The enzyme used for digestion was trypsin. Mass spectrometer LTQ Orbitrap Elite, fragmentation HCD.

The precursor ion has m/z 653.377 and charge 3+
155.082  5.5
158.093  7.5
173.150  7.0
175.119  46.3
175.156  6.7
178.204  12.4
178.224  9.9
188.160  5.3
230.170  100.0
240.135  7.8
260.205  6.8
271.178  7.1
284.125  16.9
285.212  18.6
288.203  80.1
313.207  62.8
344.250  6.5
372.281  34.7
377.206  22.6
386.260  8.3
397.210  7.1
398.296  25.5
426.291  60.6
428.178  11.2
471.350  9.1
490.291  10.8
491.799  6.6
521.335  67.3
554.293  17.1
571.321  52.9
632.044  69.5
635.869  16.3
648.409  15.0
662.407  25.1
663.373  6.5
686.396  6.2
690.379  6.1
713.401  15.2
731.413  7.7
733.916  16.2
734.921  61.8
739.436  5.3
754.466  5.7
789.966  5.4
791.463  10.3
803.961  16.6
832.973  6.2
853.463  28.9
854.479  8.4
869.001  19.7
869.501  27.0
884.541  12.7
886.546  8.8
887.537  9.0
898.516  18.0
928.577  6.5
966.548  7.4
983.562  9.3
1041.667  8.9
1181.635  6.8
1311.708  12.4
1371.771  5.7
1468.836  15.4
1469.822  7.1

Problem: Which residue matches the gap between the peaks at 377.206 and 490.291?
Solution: With a residue mass of 113.084, leucine or isoleucine (L/I) matches the gap of 113.085.

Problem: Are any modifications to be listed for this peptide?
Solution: Yes, as follows: a TMT 6/10/11-plex tag on the N-terminus, oxidation on M1 and a TMT 6/10/11-plex tag on K8.

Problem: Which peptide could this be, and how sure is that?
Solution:
1. (tmt)-M(ox)IPTNDLK(tmt)PGELR (high)

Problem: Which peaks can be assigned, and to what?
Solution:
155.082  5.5 ?
158.093  7.5 y1-NH3
173.150  7.0 ?
175.119  46.3 y1
175.156  6.7 ?
178.204  12.4 ?
178.224  9.9 ?
188.160  5.3 ?
230.170  100.0 tag ion
240.135  7.8 ?
260.205  6.8 ?
271.178  7.1 y2-NH3
284.125  16.9 PGE internal
285.212  18.6 ?
288.203  80.1 y2
313.207  62.8 ?
344.250  6.5 ?
372.281  34.7 ?
377.206  22.6 b1
386.260  8.3 ?
397.210  7.1 PGEL internal
398.296  25.5 ?
426.291  60.6 b2-CH4SO
428.178  11.2 PTND internal
471.350  9.1 ?
490.291  10.8 b2
491.799  6.6 ?
521.335  67.3 y7^2
554.293  17.1 y5-NH3
571.321  52.9 y5
632.044  69.5 prec-CH4SO^3
635.869  16.3 y9^2
648.409  15.0 ?
662.407  25.1 ?
663.373  6.5 ?
686.396  6.2 y10^2
690.379  6.1 ?
713.401  15.2 ?
731.413  7.7 ?
733.916  16.2 ?
734.921  61.8 y11^2
739.436  5.3 ?
754.466  5.7 ?
789.966  5.4 ?
791.463  10.3 y12^2
803.961  16.6 ?
832.973  6.2 ?
853.463  28.9 b6-CH4SO
854.479  8.4 ?
869.001  19.7 ?
869.501  27.0 ?
884.541  12.7 ?
886.546  8.8 ?
887.537  9.0 ?
898.516  18.0 PTNDLK(tmt) internal
928.577  6.5 y6
966.548  7.4 b7-CH4SO
983.562  9.3 ?
1041.667  8.9 y7
1181.635  6.8 ?
1311.708  12.4 ?
1371.771  5.7 y10
1468.836  15.4 y11
1469.822  7.1 ?

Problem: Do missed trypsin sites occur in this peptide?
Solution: The peptide contains none.

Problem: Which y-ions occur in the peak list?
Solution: y1, y2, y5, y6, y7, y9, y10, y11 and y12.

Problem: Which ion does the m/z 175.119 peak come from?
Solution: m/z 175.119: y1, the last residue (R), charge 1+.

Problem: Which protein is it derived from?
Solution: Cytochrome c oxidase subunit 2 (Mtco2, P00405), residues 122 to 134; the same sequence is also encoded elsewhere (other genes: 1).